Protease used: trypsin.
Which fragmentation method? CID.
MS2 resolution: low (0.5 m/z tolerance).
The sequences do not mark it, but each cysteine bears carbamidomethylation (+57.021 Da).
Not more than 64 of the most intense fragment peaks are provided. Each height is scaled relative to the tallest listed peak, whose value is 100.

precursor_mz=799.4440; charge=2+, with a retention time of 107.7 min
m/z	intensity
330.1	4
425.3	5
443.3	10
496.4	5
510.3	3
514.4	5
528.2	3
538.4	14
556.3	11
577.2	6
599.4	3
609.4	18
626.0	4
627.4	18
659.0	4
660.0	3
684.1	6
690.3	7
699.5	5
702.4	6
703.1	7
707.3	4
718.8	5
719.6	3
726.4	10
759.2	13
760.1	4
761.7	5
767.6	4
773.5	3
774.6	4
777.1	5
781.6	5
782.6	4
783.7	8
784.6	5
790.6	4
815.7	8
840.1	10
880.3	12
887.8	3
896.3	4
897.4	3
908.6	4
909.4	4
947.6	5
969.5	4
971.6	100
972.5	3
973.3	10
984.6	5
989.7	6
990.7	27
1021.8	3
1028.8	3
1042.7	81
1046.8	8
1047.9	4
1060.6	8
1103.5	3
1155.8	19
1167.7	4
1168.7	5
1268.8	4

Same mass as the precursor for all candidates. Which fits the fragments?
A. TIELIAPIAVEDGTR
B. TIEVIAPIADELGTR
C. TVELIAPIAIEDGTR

C, peptide TVELIAPIAIEDGTR.

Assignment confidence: 99%
Assigned peaks: 330.1 = b3, 425.3 = b4-H2O, 443.3 = b4, 538.4 = b5-H2O, 556.3 = b5, 577.2 = y5, 599.4 = a6, 609.4 = b6-H2O, 627.4 = b6, 690.3 = y6, 908.6 = b9, 971.6 = y9, 972.5 = y9 iso1, 1021.8 = b10, 1042.7 = y10, 1155.8 = y11, 1268.8 = y12